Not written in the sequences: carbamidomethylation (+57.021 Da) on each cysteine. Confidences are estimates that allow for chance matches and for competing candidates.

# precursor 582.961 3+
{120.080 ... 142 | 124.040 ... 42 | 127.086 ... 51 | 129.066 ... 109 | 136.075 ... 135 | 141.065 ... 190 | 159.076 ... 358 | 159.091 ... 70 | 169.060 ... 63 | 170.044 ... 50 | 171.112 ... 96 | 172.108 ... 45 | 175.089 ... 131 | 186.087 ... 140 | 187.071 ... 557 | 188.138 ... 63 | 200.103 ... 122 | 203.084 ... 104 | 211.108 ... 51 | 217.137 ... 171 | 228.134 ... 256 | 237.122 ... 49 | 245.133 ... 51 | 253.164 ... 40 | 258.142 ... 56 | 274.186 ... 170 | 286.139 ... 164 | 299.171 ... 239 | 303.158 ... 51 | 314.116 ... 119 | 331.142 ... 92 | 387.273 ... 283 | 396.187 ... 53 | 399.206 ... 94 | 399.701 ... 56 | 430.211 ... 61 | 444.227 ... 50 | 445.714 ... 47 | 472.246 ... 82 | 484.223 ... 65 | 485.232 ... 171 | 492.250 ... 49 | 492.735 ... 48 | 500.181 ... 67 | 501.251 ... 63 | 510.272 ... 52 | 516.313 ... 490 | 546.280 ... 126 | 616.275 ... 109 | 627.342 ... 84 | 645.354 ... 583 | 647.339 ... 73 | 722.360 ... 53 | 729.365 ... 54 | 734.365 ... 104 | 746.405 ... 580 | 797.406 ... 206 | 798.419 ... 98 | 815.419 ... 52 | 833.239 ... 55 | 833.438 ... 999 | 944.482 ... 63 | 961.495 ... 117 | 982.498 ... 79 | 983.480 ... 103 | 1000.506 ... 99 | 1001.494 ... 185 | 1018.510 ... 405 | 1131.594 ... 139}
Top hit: GEVQAMLGQSTEELRV
How sure: 0.99
Mods: none; Intensity explained: 75%; Source protein: Apolipoprotein E (APOE, P02649); Measured neutral mass: 1745.861 Da; Stretches of unproven order: G1-E2, Q4-A5, R15-V16
Explained peaks: y2 = 274.186, y3 = 387.273, y4 = 516.313, y5 = 645.354, y6 = 746.405, y7 = 833.438, y8 = 961.495, y9 = 1018.510, y10 = 1131.594, b2 = 187.071, b3 = 286.139, b5 = 485.232, b6 = 616.275, b7 = 729.365, y5-H2O = 627.342, y7-H2O = 815.419, y8-NH3 = 944.482, y8-H2O++ = 472.246, y9-H2O = 1000.506, y9-NH3 = 1001.494, y9-NH3++ = 501.251, y13-H2O++ = 722.360, b2-H2O = 169.060, b4-H2O = 396.187, a2 = 159.076, a3 = 258.142, int(LG) = 171.112, int(QA-CO) = 172.108, int(AM-CO) = 175.089, int(GQ) = 186.087, int(QA) = 200.103, int(AM) = 203.084, int(ML-CO) = 217.137, int(VQ) = 228.134, int(ML) = 245.133, int(VQA) = 299.171, int(QAM) = 331.142, int(VQAM) = 430.211, int(QAML) = 444.227

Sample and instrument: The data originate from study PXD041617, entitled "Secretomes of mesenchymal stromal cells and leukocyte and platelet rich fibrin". Sample source (organism): Homo sapiens. Protein cleavage by trypsin. Instrument: LTQ Orbitrap Elite; fragmentation: HCD.